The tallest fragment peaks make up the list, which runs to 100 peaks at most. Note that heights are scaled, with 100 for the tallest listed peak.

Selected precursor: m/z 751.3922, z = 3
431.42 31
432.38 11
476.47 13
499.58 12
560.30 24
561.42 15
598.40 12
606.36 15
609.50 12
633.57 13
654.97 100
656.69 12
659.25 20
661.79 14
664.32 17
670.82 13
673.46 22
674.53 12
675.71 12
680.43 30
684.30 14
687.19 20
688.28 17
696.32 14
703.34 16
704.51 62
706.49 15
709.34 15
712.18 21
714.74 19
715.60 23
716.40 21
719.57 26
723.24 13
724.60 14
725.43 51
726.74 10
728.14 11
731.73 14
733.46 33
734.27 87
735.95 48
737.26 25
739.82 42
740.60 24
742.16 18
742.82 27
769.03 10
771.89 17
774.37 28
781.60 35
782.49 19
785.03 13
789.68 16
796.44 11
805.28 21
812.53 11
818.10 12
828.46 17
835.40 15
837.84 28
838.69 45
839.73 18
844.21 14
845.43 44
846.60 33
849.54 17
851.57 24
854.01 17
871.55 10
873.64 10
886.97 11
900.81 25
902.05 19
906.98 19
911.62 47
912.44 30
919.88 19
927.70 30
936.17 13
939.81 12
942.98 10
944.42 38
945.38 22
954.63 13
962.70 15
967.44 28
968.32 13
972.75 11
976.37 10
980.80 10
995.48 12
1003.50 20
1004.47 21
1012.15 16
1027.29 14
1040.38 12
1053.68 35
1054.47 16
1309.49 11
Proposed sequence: YSNIQDFVNNLVATIEGQVK, probability 0.90
Calculated monoisotopic mass: 2251.1485 Da; Mass error: +2.8 ppm; Explained intensity: 28%; Cleavages seen: 9 of 19; Protein: Calponin-homology (CH) domain-containing protein (BEMITA_LOCUS11380, A0A9P0CGX5); Precursor neutral mass: 2251.155 Da
Fragment ions: 431.42 is y4; 560.30 is y5; 673.46 is y6; 774.37 is y7; 845.43 is y8; 967.44 is b8; 598.40 is b10++; 654.97 is b11++; 704.51 is b12++; 739.82 is b13++; 911.62 is b16++; 1053.68 is b19++; 828.46 is y8-NH3; 781.60 is b14-H2O++; 944.42 is y9 or y17++; 432.38 is y4 13C; 674.53 is y6 13C; 968.32 is b8 13C

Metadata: Organism: Bemisia tabaci. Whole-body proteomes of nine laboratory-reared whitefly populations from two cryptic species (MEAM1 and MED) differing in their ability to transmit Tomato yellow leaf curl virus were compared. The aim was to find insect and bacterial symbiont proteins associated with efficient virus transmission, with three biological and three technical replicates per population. The sample: material: whole adult insects; medium: cotton seedlings. Proteins were cut into peptides with trypsin. The peptides were measured on LTQ Orbitrap Velos. Fragment tolerance: 0.5 m/z.